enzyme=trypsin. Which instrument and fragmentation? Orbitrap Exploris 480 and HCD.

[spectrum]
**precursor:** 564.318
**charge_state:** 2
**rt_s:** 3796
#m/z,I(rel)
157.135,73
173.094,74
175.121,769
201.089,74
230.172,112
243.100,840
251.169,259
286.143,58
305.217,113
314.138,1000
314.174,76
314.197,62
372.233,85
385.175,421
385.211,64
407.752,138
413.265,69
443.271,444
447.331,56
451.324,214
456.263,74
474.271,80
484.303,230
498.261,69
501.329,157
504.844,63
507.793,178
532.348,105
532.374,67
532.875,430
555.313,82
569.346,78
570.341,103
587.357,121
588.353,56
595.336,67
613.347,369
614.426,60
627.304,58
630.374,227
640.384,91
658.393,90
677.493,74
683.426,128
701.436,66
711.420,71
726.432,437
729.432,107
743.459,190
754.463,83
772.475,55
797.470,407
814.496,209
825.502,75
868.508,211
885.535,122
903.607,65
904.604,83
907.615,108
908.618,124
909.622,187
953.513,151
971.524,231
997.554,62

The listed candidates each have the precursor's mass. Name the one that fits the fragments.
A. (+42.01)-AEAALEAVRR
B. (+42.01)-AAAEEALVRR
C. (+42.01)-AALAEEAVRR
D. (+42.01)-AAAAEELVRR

The answer is (+42.01)-AEAALEAVRR, option A. Per candidate, the matched b and y ions number 16 for A, 6 for B, 7 for C and 3 for D.

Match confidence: 0.99
Interpreted peaks: 173.094 = internal-EA-28 | 175.121 = y1 | 201.089 = internal-EA | 243.100 = b2 | 286.143 = a3 | 314.138 = b3 | 314.174 = internal-ALE | 314.197 = y2-17 | 372.233 = y6(2+) | 385.175 = b4 | 385.211 = internal-EAAL | 407.752 = y7(2+) | 413.265 = y3-17 | 443.271 = y8(2+) | 456.263 = internal-EAVR | 484.303 = y4-17 | 498.261 = b5 | 501.329 = y4 | 507.793 = y9(2+) | 555.313 = prec-18(2+) | 613.347 = y5-17 | 627.304 = b6 | 630.374 = y5 | 726.432 = y6-17 | 743.459 = y6 | 797.470 = y7-17 | 814.496 = y7 | 868.508 = y8-17 | 885.535 = y8 | 953.513 = b9 | 997.554 = y9-17